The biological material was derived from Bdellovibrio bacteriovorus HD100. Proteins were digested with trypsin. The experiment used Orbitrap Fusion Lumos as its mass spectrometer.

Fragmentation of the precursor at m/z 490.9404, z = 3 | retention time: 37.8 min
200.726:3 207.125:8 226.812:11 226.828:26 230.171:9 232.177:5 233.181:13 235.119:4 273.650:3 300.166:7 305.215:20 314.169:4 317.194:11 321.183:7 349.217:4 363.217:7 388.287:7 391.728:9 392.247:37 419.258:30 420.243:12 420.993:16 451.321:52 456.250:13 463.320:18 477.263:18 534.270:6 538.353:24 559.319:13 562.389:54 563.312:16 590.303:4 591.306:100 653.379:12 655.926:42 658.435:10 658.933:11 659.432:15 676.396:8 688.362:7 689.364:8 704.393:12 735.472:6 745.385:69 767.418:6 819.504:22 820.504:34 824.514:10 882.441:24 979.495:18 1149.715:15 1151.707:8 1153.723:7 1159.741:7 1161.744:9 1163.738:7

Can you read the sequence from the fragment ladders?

Since the precursor at m/z 490.9404 has charge 3+, its neutral mass is 1469.799 Da.

Stepping through the y ions from the C-terminus, beginning from water plus a proton (19.018):
y1 451.321: +432.303 = K(+304.21)
y2 538.353: +87.032 = S
y3 653.379: +115.026 = D
y4 767.418: +114.039 = N
Gap from the last y ion to MH+: 703.39 = residues left unassigned

The b ladder begins at 1.007 (a proton) and is read from the N-terminus:
b1 420.243: +419.236 = D with the terminal +304.21
b2 477.263: +57.020 = G
b3 591.306: +114.043 = N
b4 704.393: +113.087 = L/I

Sequence matched: (+304.21)-DGNINDSK(+304.21) (theoretical mass 1469.797 Da). These steps cannot tell L from I.

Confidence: high, 99%
Annotated peaks: b(3) = 591.306, y(1) = 451.321, a(1) = 392.247, y(2) = 538.353, cleaved tag = 305.215, b(2) = 477.263, a(3) = 563.312, b(4) = 704.393, b(1) = 420.243, y(3) = 653.379, a(4) = 676.396, y(4) = 767.418